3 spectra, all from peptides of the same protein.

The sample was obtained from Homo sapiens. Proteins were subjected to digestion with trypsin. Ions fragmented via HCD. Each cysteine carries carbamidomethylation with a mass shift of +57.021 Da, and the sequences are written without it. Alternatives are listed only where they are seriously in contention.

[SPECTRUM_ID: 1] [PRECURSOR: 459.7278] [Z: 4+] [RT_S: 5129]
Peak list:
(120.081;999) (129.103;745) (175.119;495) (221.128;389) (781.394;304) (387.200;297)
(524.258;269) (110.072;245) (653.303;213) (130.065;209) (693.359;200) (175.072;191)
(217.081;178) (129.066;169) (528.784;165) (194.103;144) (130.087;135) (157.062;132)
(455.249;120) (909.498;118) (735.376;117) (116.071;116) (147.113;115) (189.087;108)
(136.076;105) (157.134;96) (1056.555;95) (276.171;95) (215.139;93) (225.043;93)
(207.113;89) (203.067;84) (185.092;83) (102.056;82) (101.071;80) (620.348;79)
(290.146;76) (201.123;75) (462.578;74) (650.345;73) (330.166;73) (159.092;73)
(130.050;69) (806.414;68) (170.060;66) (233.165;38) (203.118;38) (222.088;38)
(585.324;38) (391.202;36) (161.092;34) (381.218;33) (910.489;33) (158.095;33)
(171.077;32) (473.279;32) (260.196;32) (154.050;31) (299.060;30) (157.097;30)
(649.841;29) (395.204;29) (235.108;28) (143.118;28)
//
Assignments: {"y1+": 175.119, "y2+": 290.146, "y3+": 387.200, "y3++": 194.103, "y4+": 524.258, "y5+": 653.303, "y6+": 781.394, "y6++": 391.202, "y7+": 909.498, "y7++": 455.249, "y8+": 1056.555, "y8++": 528.784, "y9++": 585.324, "y10++": 649.841, "y11++": 693.359, "y11+++": 462.578, "b2+": 203.067, "b10+++": 395.204, "y1-NH3+": 158.095, "a2+": 175.072, "internal ST-CO": 161.092, "internal ST-H2O": 171.077, "internal ST": 189.087, "internal FS-CO": 207.113, "internal SE": 217.081, "internal FS": 235.108, "internal FK": 276.171, "internal SEI": 330.166, "imm(E)": 102.056, "imm(H)": 110.072, "imm(F)": 120.081}
Top hit: N[Deamidated]STFSEIFKKEHPDR (prob. 99%)

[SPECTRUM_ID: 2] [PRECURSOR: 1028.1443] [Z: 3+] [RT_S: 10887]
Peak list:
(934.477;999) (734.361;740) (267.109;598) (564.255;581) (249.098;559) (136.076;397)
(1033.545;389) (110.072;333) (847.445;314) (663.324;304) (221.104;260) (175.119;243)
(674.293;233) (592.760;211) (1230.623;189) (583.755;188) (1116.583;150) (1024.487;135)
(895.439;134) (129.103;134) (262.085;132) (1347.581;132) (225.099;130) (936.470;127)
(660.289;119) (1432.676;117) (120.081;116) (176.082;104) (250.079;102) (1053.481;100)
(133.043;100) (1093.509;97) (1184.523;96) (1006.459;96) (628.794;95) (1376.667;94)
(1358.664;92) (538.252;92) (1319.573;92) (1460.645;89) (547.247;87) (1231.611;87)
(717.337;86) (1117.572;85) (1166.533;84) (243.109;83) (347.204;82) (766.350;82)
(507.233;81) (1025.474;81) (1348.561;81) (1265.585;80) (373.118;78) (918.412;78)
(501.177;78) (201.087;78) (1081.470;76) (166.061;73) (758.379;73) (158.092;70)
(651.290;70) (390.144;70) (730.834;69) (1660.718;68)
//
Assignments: {"y1+": 175.119, "y3+": 347.204, "y4+": 507.233, "y5+": 564.255, "y6+": 663.324, "y7+": 734.361, "y8+": 847.445, "y9+": 934.477, "y10+": 1033.545, "b2+": 267.109, "b7+": 895.439, "b8+": 1024.487, "b9+": 1184.523, "b9++": 592.760, "b10+": 1347.581, "b10++": 674.293, "b11++": 730.834, "b12++": 766.350, "y1-NH3+": 158.092, "y7-NH3+": 717.337, "y11-CH4SO+": 1116.583, "y12-CH4SO+": 1230.623, "b2-H2O+": 249.098, "b9-H2O++": 583.755, "internal AE": 201.087, "internal QN": 243.109, "internal NM[Oxidation]": 262.085, "internal QNM[Oxidation]": 390.144, "internal PDRFIE": 758.379, "imm(H)": 110.072, "imm(F)": 120.081, "imm(C(cam))": 133.043, "imm(Y)": 136.076}
Top hit: EHPDRFIECYIAEQNM[Oxidation]VSIAVGCATR (prob. 99%)

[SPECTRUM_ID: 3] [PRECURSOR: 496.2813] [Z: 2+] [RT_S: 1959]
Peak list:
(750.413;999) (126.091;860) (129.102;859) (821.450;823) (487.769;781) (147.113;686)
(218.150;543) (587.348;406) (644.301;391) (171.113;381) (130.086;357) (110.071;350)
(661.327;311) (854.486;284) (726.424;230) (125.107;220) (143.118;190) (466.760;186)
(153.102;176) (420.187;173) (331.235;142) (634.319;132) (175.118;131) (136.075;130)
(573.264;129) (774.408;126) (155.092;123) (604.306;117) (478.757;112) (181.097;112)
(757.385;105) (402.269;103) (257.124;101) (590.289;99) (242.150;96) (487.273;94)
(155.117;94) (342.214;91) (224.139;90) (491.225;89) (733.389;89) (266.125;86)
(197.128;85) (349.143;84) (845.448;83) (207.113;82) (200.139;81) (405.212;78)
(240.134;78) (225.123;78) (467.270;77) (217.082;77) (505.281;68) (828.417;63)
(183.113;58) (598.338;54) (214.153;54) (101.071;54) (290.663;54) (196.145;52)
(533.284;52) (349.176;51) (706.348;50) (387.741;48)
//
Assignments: {"y1+": 147.113, "y2+": 218.150, "y3+": 331.235, "y4+": 402.269, "y6+": 587.348, "y7+": 750.413, "y8+": 821.450, "b1+": 171.113, "b2+": 242.150, "b3+": 405.212, "b5+": 590.289, "b6+": 661.327, "b7+": 774.408, "b8+": 845.448, "y1-H2O+": 129.102, "y1-NH3+": 130.086, "y2-H2O+": 200.139, "y7-NH3+": 733.389, "b2-H2O+": 224.139, "b2-NH3+": 225.123, "b5-NH3+": 573.264, "b6-NH3+": 644.301, "b7-NH3+": 757.385, "b8-NH3+": 828.417, "a1+": 143.118, "a2+": 214.153, "prec-H2O++": 487.273, "prec-NH3++": 487.769, "internal GQA": 257.124, "internal AYGQ": 420.187, "imm(Q)": 101.071, "imm(Y)": 136.075}
Top hit: [Acetyl]-KAYGQALAK (prob. 99%)

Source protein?
Transketolase (TKT, P29401).

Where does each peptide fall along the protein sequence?
KAYGQALAK (319-327), NSTFSEIFKKEHPDR (344-358), EHPDRFIECYIAEQNMVSIAVGCATR (354-379).

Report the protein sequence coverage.
Sequence coverage is 7% (45 of 623 residues).